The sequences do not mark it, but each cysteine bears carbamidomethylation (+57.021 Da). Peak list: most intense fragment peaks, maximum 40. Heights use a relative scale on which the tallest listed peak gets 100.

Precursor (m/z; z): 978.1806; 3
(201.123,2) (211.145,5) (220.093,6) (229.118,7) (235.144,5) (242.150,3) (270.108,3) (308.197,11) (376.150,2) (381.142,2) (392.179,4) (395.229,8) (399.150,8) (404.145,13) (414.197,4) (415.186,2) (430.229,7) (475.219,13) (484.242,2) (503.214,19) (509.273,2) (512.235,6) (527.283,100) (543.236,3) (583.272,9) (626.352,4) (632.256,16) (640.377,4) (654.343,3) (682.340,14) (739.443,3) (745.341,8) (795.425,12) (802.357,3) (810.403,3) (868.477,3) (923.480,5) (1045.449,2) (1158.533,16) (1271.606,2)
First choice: [-17.0265]-QEYVELGDQLLVLQPGDEIAVIPPISGG, probability 0.90
Mods: cyclisation to pyroglutamate on the N-terminus; Error: +2.8 ppm; From protein: Molybdopterin synthase sulfur carrier subunit (MOCS2, O96033); Position in protein: 61-88; Species: Homo sapiens; Residues the ladder does not order: Q1-Y3, D8-Q9, V12-I22, P24-I25, S26-G28
Explained peaks:
y3 +SGG 220.093
y5 +PI 430.229
y6 +P 527.283
b3 +[-17.0265]-QEY 404.145
b4 +V 503.214
b5 +E 632.256
b6 +L 745.341
b7 +G 802.357
b9 +DQ 1045.449
b10 +L 1158.533
b11 +L 1271.606
y6-H2O 509.273
a3 376.150
a4 475.219
internal IS 201.123
internal IP 211.145
internal VE 229.118
internal QL 242.150
internal PGD 270.108
internal IPP 308.197
internal EYV 392.179
internal PPIS 395.229
internal PGDE 399.150
internal LGDQ 414.197
internal PGDEI 512.235
internal PGDEIA 583.272

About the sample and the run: The sample was taken from Homo sapiens. Precursors were fragmented using HCD.